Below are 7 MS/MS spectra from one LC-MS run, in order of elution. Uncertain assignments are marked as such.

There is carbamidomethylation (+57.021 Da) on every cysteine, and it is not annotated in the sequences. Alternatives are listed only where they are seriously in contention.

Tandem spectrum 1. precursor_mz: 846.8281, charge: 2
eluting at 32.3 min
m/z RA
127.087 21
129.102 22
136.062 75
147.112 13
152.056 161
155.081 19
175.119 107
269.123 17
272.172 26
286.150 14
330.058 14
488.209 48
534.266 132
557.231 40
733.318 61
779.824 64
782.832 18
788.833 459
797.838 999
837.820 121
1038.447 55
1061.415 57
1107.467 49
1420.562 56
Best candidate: ERSDS[+79.9663]GGSSSEPFDR (0.80); else another sequence or form (0.20)
Ions assigned: 175.12 y(1) | 269.12 b(2)-NH3 | 286.15 b(2) | 488.21 b(4) | 534.27 y(4) | 557.23 b(5)-H3PO4 | 733.32 y(6)-NH3 | 797.84 precursor-H3PO4^2+ | 837.82 precursor-H2O^2+ | 1038.45 y(10) | 1061.42 b(11)-H3PO4 | 1107.47 y(11)-H3PO4 | 1420.56 b(14)-H3PO4

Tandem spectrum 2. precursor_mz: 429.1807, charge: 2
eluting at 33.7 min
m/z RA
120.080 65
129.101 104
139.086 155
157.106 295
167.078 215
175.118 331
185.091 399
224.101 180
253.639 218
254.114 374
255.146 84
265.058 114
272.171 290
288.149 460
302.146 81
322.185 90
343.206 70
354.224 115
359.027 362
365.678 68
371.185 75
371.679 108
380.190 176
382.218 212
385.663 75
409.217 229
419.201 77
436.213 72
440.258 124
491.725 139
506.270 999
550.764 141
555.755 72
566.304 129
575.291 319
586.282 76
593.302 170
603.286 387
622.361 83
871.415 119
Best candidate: SPS[+79.9663]PSFR (0.85); else S[+79.9663]PSPSFR (0.15)
The doubt is over which residue is modified.
PTMs: phosphorylation on S3; Monoisotopic mass: 856.3480 Da; Error: -1.4 ppm; Share of listed intensity explained: 53%; Order taken from the database: none
Ions assigned for the leading candidate: 120.08 imm(F) | 157.11 y(1)-H2O | 175.12 y(1) | 185.09 b(2) | 253.64 y(4)^2+ | 254.11 b(3)-H3PO4 | 265.06 PS[+79.9663] internal | 288.15 y(5)-H3PO4^2+ | 322.19 y(2) | 380.19 precursor-H3PO4^2+ | 385.66 y(6)^2+ | 409.22 y(3) | 506.27 y(4) | 575.29 y(5)-H3PO4

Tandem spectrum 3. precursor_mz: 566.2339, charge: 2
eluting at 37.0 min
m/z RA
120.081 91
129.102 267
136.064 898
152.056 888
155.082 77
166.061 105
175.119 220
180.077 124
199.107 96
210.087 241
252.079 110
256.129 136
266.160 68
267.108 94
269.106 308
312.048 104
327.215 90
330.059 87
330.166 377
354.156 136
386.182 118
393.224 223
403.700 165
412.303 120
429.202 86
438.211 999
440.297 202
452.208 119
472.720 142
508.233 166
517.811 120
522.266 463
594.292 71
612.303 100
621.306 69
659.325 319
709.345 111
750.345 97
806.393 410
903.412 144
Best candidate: ASS[+79.9663]FHEFAR (0.90); else AS[+79.9663]SFHEFAR (0.05)
The doubt is over which residue is modified.
PTMs: phosphorylation on S3; Monoisotopic mass: 1130.4546 Da; Error: -1.2 ppm; Share of listed intensity explained: 37%; Order taken from the database: A1-S3, F7-A8
Ions assigned for the leading candidate: 120.08 imm(F) | 175.12 y(1) | 330.17 y(5)^2+ | 393.22 y(3) | 403.70 y(6)^2+ | 438.21 y(7)-H3PO4^2+ | 522.27 y(4) | 659.33 y(5) | 806.39 y(6)

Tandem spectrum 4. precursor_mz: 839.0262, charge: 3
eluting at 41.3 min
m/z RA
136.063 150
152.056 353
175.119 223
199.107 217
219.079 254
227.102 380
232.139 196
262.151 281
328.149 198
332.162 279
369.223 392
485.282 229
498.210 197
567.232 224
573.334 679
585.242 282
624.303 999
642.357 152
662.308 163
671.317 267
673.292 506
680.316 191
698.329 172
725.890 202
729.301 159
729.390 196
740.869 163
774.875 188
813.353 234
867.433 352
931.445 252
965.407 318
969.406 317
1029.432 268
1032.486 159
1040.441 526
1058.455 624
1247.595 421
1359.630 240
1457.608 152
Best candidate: HTGMASIDSSAPETTSDSS[+79.9663]PTLSR (0.95)
PTMs: phosphorylation on S19; Monoisotopic mass: 2514.0581 Da; Error: -0.5 ppm; Share of listed intensity explained: 54%; Order taken from the database: H1-A5, S9-A11, P12-T15, S16-S19, P20-L22
Ions assigned: 175.12 y(1) | 199.11 PT internal | 227.10 PE internal | 262.15 y(2) | 328.15 PET internal | 498.21 b(5) | 567.23 b(6)-H2O | 573.33 y(5) | 585.24 b(6) | 642.36 y(6)-H3PO4 | 680.32 b(7)-H2O | 698.33 b(7) | 729.30 y(13)^2+ | 729.39 y(7)-H3PO4 | 813.35 b(8) | 931.45 y(9)-H3PO4 | 969.41 b(10)-H2O | 1029.43 y(9) | 1032.49 y(10)-H3PO4 | 1040.44 b(11)-H2O | 1058.46 b(11) | 1359.63 y(13)-H3PO4 | 1457.61 y(13)

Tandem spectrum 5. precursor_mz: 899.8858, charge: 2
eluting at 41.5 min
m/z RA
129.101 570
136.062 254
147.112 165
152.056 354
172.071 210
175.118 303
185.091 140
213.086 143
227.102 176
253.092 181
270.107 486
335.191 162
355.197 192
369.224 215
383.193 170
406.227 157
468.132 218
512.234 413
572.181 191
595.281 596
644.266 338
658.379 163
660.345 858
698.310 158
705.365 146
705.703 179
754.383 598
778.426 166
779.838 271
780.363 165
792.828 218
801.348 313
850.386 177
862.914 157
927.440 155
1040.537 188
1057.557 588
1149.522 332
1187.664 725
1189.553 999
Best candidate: DPGLEPGPDS[+79.9663]PGGSSPPR (0.90)
PTMs: phosphorylation on S10; Monoisotopic mass: 1797.7571 Da; Error: -0.0 ppm; Share of listed intensity explained: 38%; Order taken from the database: D1-P2, P6-S10, P11-S15
Ions assigned: 175.12 y(1) | 185.09 a(2) | 213.09 b(2) | 270.11 b(3) | 355.20 a(4) | 369.22 y(3) | 383.19 b(4) | 512.23 b(5) | 595.28 y(13)-H3PO4^2+ | 644.27 y(13)^2+ | 754.38 y(8) | 1189.55 y(13)-H3PO4

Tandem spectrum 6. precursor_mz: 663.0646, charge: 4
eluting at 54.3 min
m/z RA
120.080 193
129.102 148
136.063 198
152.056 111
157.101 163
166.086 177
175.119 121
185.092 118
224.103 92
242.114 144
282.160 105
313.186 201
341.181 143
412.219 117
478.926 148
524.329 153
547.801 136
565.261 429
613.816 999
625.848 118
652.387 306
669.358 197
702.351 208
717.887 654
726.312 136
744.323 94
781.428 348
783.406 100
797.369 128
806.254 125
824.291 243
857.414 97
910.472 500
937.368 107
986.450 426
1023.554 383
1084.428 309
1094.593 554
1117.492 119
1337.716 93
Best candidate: RQES[+79.9663]SSSLEMPSGVALEEGAHVLR (0.40); else RQESS[+79.9663]SSLEMPSGVALEEGAHVLR (0.35); else RQESSS[+79.9663]SLEMPSGVALEEGAHVLR (0.15); else RQESSSS[+79.9663]LEMPSGVALEEGAHVLR (0.05)
The doubt is over which residue is modified.
Ions assigned for the leading candidate: 175.12 y(1) | 185.09 PS internal | 224.10 PSG-H2O internal | 242.11 PSG internal | 341.18 PSGV internal | 412.22 PSGVA internal | 478.93 y(14)^3+ | 524.33 y(4) | 547.80 y(10)^2+ | 625.85 y(12)^2+ | 652.39 y(6) | 669.36 y(13)^2+ | 717.89 y(14)^2+ | 744.32 b(7)-H3PO4 | 781.43 y(7) | 783.41 y(15)^2+ | 824.29 b(7)-H2O | 857.41 b(8)-H3PO4 | 910.47 y(8) | 937.37 b(8)-H2O | 986.45 b(9)-H3PO4 | 1023.55 y(9) | 1084.43 b(9) | 1094.59 y(10) | 1117.49 b(10)-H3PO4 | 1337.72 y(13)

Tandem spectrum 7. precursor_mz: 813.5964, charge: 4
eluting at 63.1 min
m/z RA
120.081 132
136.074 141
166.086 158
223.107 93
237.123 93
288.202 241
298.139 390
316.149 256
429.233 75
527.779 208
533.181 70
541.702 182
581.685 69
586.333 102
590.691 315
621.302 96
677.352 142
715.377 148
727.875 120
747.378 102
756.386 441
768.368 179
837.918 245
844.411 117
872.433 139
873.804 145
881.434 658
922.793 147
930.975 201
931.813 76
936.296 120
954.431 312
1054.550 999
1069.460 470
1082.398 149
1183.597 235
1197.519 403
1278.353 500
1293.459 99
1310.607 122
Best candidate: [+42.0106]-AARDS[+79.9663]DS[+79.9663]EEDLVSYGTGLEPLEEGERPK (0.99)
PTMs: acetylation on the N-terminus, phosphorylation on S5 and phosphorylation on S7; Monoisotopic mass: 3250.3592 Da; Error: -0.8 ppm; Share of listed intensity explained: 56%; Order taken from the database: A1-D10, G17-L18, P20-L21, G24-K28
Ions assigned: 136.07 imm(Y) | 527.78 y(9)^2+ | 533.18 b(9)-H3PO4^2+ | 586.33 y(5) | 590.69 b(10)-H3PO4^2+ | 677.35 y(12)^2+ | 715.38 y(6) | 727.88 y(13)^2+ | 747.38 y(14)-H2O^2+ | 756.39 y(14)^2+ | 837.92 y(15)^2+ | 844.41 y(7) | 872.43 y(16)-H2O^2+ | 881.43 y(16)^2+ | 930.98 y(17)^2+ | 1054.55 y(9) | 1183.60 y(10) | 1278.35 b(10) | 1293.46 b(11)-H3PO4

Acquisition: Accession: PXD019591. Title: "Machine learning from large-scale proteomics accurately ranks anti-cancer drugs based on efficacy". The sample material stems from Homo sapiens. Proteomic and phosphoproteomic profiling of a panel of AML, esophageal and hepatocellular carcinoma cell lines, each grown in three independent cultures, to train a machine learning model that ranks anti-cancer drugs by efficacy. Runs are basal profiles without drug treatment. The digest was prepared with trypsin. Acquisition was done on Q Exactive Plus.